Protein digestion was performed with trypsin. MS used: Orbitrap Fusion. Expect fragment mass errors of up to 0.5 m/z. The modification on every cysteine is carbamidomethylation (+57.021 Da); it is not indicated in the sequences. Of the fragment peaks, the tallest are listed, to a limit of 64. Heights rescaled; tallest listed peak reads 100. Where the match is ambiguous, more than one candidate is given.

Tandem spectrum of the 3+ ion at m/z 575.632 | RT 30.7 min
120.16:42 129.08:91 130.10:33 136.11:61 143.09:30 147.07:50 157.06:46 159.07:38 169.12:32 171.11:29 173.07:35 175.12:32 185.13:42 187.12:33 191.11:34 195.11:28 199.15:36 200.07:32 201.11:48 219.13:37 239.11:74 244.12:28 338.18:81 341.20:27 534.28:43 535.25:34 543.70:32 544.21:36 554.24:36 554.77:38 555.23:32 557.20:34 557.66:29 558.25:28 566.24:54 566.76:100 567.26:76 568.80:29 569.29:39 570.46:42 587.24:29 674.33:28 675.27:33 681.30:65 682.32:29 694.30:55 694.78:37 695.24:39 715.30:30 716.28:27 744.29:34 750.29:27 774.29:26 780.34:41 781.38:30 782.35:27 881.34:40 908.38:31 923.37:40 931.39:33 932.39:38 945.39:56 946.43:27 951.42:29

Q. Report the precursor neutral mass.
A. By the relation M = (m/z − 1.00728) × 3, M is 1723.874 Da.

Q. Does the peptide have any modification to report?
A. Yes, the peptide carries oxidation on M11.

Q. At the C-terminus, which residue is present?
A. Lysine, K.

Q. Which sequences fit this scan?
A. THVPVFVTEQM[+15.9949]VGHK [99%]

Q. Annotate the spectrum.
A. 147.07 (y1 +K) | 171.11 (y3++ +GH) | 587.24 (y5 +M[+15.9949]V) | 715.30 (y6 +Q) | 945.39 (y8 +TE) | 694.30 (y12++) | 239.11 (b2 +TH) | 338.18 (b3 +V) | 534.28 (b5 +PV) | 681.30 (b6 +F) | 780.34 (b7 +V) | 129.08 (y1-H2O) | 341.20 (y3 or b6++) | 682.32 (b6 isotope) | 946.43 (y8 isotope)

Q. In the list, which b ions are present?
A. b2, b3, b5, b6 and b7.